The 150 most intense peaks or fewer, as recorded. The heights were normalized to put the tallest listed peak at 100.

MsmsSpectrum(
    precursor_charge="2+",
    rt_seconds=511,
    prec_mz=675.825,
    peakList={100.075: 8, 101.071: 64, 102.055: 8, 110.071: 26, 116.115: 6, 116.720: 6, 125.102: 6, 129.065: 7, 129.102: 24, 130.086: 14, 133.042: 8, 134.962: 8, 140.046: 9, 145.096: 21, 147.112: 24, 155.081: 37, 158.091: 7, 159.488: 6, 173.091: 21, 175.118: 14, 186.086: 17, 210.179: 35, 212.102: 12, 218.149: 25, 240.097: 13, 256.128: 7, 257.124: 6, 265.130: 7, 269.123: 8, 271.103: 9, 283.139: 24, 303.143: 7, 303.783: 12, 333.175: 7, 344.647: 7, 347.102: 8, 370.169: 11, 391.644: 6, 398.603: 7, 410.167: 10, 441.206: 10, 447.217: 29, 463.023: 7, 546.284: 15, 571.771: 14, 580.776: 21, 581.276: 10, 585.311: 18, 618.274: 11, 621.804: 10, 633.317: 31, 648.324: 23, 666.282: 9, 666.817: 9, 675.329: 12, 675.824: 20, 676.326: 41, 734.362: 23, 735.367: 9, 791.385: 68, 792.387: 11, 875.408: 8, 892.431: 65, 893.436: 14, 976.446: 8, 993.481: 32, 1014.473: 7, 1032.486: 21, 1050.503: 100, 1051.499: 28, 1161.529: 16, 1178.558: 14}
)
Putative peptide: ATQGTTGTSVNDAK
Probability: 99%
Chemical formula: C53H91N17O24 | Calculated mass: 1349.6423 Da | Protein: Catenin alpha-2-like (LOC116299831, A0A6P8IB19) | Position in protein: 916-929 | Termini: one end was not made by the enzyme | Stretches of unproven order: A1-T2
Peaks accounted for:
* 101.071 = imm. Q
* 129.102 = y1-H2O+
* 130.086 = y1-NH3+
* 145.096 = a2+
* 147.112 = y1+
* 155.081 = b2-H2O+
* 158.091 = internal QG-CO
* 173.091 = b2+
* 186.086 = internal QG
* 218.149 = y2+
* 283.139 = b3-H2O+
* 333.175 = y3+
* 441.206 = b5-H2O+
* 447.217 = y4+
* 546.284 = y5+
* 580.776 = y12-H2O++
* 581.276 = y12-H2O++ M+1
* 633.317 = y6+
* 666.817 = p-H2O++
* 675.824 = p++
* 734.362 = y7+
* 735.367 = y7+ M+1
* 791.385 = y8+
* 792.387 = y8+ M+1
* 875.408 = y9-NH3+
* 892.431 = y9+
* 893.436 = y9+ M+1
* 976.446 = y10-NH3+
* 993.481 = y10+
* 1032.486 = y11-H2O+
* 1050.503 = y11+
* 1051.499 = y11+ M+1
* 1161.529 = y12-NH3+
* 1178.558 = y12+

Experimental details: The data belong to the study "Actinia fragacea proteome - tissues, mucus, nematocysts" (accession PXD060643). Biological source: Actinia fragacea. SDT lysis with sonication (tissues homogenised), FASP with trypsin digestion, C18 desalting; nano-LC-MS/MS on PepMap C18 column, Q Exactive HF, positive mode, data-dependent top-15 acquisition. Sample details: extract: SDT buffer protein extract, trypsin digest. The digest was prepared with trypsin. Instrument: Q Exactive HF (fragmentation by HCD).